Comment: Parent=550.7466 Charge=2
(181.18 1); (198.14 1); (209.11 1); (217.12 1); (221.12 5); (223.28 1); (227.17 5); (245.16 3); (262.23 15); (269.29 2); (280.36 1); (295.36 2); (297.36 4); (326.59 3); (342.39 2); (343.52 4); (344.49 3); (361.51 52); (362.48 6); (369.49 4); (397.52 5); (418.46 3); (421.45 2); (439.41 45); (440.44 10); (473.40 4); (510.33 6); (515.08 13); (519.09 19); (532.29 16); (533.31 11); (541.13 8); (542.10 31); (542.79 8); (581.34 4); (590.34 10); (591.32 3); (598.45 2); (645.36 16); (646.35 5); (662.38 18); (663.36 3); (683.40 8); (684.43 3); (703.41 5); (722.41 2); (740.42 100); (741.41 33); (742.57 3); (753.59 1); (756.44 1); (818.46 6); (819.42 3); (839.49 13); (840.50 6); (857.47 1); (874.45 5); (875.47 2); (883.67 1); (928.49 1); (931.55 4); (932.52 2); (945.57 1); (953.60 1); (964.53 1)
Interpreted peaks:
* 227.17 = y2
* 439.41 = y4
* 683.40 = y6
* 740.42 = y7
* 839.49 = y8
* 262.23 = b2
* 662.38 = b6
* 874.45 = b8
* 245.16 = b2-NH3
* 532.29 = b5-NH3
* 645.36 = b6-NH3
* 542.10 = prec-H2O(2+)
* 440.44 = y4 isotope
* 646.35 = b6-NH3 isotope
* 663.36 = b6 isotope
* 684.43 = y6 isotope
* 741.41 = y7 isotope
* 840.50 = y8 isotope
* 875.47 = b8 isotope
Best match: M[Oxidation]NVGMLPDAH (0.99)
Modifications: oxidation on M1
Cleavages seen: 5 of 9
Organism: Synechocystis sp.
Precursor neutral mass: 1099.479 Da
Residues the ladder does not order: M1-N2, M5-L6, P7-D8, A9-H10

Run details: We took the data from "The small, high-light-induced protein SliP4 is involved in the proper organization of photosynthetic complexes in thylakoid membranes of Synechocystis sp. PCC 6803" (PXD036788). The sample originates from Synechocystis sp. PCC 6803. Digestion enzyme: trypsin. The spectra were recorded on LTQ Orbitrap Velos. Expect fragment mass errors of up to 0.5 m/z.